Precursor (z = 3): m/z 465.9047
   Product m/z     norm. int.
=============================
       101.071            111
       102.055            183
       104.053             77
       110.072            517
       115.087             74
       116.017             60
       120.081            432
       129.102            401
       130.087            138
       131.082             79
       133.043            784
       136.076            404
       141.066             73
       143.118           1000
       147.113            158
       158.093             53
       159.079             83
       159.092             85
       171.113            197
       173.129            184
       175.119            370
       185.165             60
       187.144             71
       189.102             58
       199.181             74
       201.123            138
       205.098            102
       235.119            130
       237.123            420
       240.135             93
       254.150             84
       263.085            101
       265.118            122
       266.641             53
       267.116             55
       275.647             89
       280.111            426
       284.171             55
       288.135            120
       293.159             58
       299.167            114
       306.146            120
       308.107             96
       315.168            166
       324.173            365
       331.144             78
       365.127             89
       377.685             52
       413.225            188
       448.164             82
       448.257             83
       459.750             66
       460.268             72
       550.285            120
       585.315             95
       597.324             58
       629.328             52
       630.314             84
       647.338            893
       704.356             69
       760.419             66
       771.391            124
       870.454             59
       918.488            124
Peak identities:
175.119	y1 +R
413.225	y3 +TH
550.285	y4 +H
275.647	y4^2
647.338	y5 +P
324.173	y5^2
760.419	y6 +I
918.488	y8 +GT
459.750	y8^2
171.113	b2 +GL
331.144	b3 +C(cam)
158.093	y1-17
266.641	y4-18^2
629.328	y5-18
630.314	y5-17
315.168	y5-18^2
143.118	a2
205.098	int FG
235.119	int PH
280.111	int C(cam)F-28
288.135	int FGT-18
306.146	int FGT
308.107	int C(cam)F
365.127	int C(cam)FG
110.072	Imm-H
120.081	Imm-F
133.043	Imm-C(cam)
Candidate: GLC(cam)FGTIPHTHR - almost certain, 99%
Chemical formula: C61H94N20O16S | Cleavages seen: 8 of 11 | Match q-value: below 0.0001 | Source protein: DNA segment, Chr 17, human D6S56E 5 (D17H6S56E-5, A0ABJ3HKP8) | Residues: 381-392 | Taxon: Mus musculus | Order not shown by the fragments: G1-L2, G5-T6, T10-H11

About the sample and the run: Species sampled: Mus musculus. Sample conditions: strain: GAN-KP gastric cancer cells; material: extracellular vesicles from conditioned medium. Digest: trypsin. The measurements were made on Q Exactive.